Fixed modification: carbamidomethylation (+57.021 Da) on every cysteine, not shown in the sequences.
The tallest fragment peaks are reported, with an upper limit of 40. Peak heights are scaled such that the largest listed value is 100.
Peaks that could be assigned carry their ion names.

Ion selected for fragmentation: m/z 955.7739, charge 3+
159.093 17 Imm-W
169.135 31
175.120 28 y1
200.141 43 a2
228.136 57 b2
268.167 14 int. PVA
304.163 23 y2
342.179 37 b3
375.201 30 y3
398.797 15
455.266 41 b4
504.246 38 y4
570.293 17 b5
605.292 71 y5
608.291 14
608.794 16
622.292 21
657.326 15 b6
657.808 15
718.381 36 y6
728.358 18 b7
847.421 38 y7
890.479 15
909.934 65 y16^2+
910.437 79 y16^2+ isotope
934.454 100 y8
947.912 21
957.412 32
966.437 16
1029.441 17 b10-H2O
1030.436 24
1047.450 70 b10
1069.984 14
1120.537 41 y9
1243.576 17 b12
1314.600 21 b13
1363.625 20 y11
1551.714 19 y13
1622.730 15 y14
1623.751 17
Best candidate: NINLDSADGM(ox)PVASTDQWSELTEAER [high]
Protein match: Ciliary neurotrophic factor (CNTF, P26441)

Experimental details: Source organism: Homo sapiens. The digesting enzyme was trypsin. These are HCD spectra.